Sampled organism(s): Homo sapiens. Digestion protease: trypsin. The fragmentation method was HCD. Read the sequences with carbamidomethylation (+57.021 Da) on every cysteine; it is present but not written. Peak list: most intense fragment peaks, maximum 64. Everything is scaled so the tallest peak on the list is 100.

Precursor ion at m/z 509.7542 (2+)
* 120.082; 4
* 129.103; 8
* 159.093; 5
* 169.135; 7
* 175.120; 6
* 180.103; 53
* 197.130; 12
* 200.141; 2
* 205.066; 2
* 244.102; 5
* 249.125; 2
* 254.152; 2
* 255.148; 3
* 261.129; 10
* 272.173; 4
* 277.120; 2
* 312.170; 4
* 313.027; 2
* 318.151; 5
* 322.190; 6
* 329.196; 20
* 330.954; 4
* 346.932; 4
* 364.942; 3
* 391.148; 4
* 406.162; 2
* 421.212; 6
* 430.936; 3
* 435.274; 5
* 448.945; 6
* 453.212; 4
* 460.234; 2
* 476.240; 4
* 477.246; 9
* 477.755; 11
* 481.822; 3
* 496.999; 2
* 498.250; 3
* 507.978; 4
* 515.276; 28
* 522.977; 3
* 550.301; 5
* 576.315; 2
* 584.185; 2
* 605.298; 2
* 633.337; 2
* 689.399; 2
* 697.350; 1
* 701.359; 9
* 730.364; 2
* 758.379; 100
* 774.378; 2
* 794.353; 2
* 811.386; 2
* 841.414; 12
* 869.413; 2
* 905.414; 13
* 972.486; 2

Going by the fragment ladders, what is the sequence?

Given a precursor m/z of 509.7542 and a charge of 2+, the neutral mass equals 1017.494 Da.

Reading from the C-terminal end, the y series starts at water plus a proton (19.018):
y1 175.120: +156.102 = R
y2 272.173: +97.053 = P
y3 329.196: +57.023 = G
y4 515.276: +186.080 = W
y5 701.359: +186.083 = W
y6 758.379: +57.020 = G
y7 905.414: +147.035 = M(+15.99)
Subtracting the last y ion from MH+: 113.09 = L/I

Series: b; read from: N-terminus; start: a proton (1.007):
b2 261.129: +260.122 = a gap that may be L/I + M(+15.99), or P + Y (this step gives no order)
b3 318.151: +57.022 = G

The peptide in the match is LM[Oxidation]GWWGPR, at 1017.485 Da by calculation. Note that the steps do not separate L from I.

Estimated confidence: 0.99
Fragment ions: {"758.379": "y6", "515.276": "y4", "329.196": "y3", "905.414": "y7", "841.414": "y7-64", "197.130": "b2-64", "477.755": "precursor-64^2+", "261.129": "b2", "701.359": "y5", "421.212": "y7-64^2+", "175.120": "y1", "159.093": "W immonium", "318.151": "b3", "272.173": "y2", "312.170": "y3-17", "391.148": "int(M[Oxidation]GW)", "453.212": "y7^2+", "498.250": "y4-17", "255.148": "y2-17", "254.152": "b3-64", "205.066": "int(M[Oxidation]G)"}